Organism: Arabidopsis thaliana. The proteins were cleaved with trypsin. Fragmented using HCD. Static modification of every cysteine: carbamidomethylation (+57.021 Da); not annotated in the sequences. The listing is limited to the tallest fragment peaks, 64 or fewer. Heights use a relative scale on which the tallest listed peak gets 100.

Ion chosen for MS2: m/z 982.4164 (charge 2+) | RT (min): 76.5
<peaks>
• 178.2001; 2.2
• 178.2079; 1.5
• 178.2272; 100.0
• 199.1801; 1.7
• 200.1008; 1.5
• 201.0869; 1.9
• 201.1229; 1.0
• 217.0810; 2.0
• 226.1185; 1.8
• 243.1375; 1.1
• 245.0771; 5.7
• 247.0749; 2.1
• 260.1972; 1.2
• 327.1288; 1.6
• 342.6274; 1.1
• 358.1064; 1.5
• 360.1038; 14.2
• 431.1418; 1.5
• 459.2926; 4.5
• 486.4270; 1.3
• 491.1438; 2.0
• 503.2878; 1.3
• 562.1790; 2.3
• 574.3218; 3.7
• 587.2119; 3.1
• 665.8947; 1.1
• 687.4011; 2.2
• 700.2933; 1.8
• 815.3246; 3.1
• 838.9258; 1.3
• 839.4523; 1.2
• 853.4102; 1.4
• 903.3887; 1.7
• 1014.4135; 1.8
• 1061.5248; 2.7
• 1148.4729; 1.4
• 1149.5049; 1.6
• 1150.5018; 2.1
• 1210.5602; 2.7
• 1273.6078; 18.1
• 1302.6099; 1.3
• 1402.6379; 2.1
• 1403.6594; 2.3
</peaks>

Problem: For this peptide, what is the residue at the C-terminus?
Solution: Lysine, K.

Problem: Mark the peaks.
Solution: 260.1972 [y2+] | 459.2926 [y4+] | 574.3218 [y5+] | 687.4011 [y6+] | 1061.5248 [y9+] | 1273.6078 [y11+] | 1402.6379 [y12+] | 245.0771 [b2+] | 360.1038 [b3+] | 491.1438 [b4+] | 562.1790 [b5+] | 217.0810 [a2+] | 327.1288 [PDN internal] | 587.2119 [PDNME internal] | 700.2933 [PDNMEI internal]

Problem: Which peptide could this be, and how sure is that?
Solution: DEDMAEPDNMEIDAQIK
Estimated confidence: 0.99

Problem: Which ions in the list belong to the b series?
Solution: b2, b3, b4 and b5.

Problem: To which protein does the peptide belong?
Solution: DEK domain-containing chromatin-associated protein 3 (DEK3, Q9SUA1), residues 43 to 59 (other genes whose proteins hold it: 3).

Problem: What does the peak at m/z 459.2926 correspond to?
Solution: Assignment for m/z 459.2926: y4+, i.e. the last 4 residues (AQIK), charge 1+.

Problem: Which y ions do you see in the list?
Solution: y2, y4, y5, y6, y9, y11 and y12.